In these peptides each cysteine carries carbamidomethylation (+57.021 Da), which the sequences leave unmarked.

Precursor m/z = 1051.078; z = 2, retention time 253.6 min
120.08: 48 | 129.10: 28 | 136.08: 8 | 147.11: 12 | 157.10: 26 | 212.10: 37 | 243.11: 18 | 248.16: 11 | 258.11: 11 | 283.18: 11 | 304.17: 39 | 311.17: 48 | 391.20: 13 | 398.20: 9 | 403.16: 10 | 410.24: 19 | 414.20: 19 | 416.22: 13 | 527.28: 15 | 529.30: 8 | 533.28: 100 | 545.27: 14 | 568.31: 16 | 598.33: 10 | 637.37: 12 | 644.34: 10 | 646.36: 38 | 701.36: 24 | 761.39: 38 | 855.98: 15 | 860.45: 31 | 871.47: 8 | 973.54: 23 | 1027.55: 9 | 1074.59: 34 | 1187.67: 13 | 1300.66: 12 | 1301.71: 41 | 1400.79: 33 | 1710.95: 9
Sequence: [Carbamyl]-IFSPNVVNLTLVDLPGMTK 99%
PTMs: carbamylation on the N-terminus; Chemical formula: C95H157N23O28S; Monoisotopic mass: 2100.1289 Da; Explained intensity: 79%; Protein match: Dynamin-1-like protein (DNM1L, O00429); Protein's organism: Homo sapiens; Residues whose order the peaks leave open: P4-V6, P15-M17
Peak annotations:
120.08: 48 imm F | 129.10: 28 a(1) | 136.08: 8 unknown | 147.11: 12 y(1) | 157.10: 26 b(1) | 212.10: 37 int PN | 243.11: 18 unknown | 248.16: 11 y(2) | 258.11: 11 unknown | 283.18: 11 unknown | 304.17: 39 b(2) | 311.17: 48 int PNV | 391.20: 13 b(3) | 398.20: 9 int SPNV | 403.16: 10 unknown | 410.24: 19 int PNVV | 414.20: 19 unknown | 416.22: 13 unknown | 527.28: 15 unknown | 529.30: 8 unknown | 533.28: 100 y(5) | 545.27: 14 unknown | 568.31: 16 unknown | 598.33: 10 unknown | 637.37: 12 int PNVVNL | 644.34: 10 unknown | 646.36: 38 y(6) | 701.36: 24 b(6) | 761.39: 38 y(7) | 855.98: 15 y(16) 2+ | 860.45: 31 y(8) | 871.47: 8 unknown | 973.54: 23 y(9) | 1027.55: 9 b(9) | 1074.59: 34 y(10) | 1187.67: 13 y(11) | 1300.66: 12 unknown | 1301.71: 41 y(12) | 1400.79: 33 y(13) | 1710.95: 9 y(16)

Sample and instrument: Organism of origin: Homo sapiens. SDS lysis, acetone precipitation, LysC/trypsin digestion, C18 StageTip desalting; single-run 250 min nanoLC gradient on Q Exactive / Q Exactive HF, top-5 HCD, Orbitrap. Digest: trypsin. The technique used to fragment the peptides was HCD.